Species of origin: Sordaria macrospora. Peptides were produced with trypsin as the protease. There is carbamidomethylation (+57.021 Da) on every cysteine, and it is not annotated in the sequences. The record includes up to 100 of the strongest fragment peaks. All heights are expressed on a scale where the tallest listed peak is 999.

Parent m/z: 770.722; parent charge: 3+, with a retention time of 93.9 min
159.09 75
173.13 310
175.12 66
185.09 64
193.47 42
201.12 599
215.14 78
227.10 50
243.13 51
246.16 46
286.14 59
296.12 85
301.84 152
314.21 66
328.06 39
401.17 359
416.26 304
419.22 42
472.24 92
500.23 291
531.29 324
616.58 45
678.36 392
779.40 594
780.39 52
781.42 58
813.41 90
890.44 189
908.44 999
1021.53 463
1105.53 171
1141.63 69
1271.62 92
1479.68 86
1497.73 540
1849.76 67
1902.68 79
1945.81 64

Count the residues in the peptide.
Peptide length = 21 residues.

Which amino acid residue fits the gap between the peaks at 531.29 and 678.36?
The observed gap, 147.07, agrees with the residue mass of phenylalanine (F), 147.07.

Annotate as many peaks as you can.
173.13: a2
175.12: y1
185.09: internal PS
201.12: b2
215.14: internal IE-CO
227.10: internal PE
243.13: internal IE
246.16: y2
286.14: internal PST
314.21: b3
401.17: internal PSTD
416.26: y4
500.23: internal PSTDV
531.29: y5
678.36: y6
779.40: y7
890.44: y8-H2O
908.44: y8
1021.53: y9
1271.62: y11
1497.73: y13

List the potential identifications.
SLLPSTDVPESYIETFDAVAR, probability 99%

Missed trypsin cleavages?
None were missed.

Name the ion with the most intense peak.
The peak at m/z 908.44 is the ion y8, which here means the last 8 residues (ETFDAVAR), charge 1+.

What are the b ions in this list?
b2 and b3.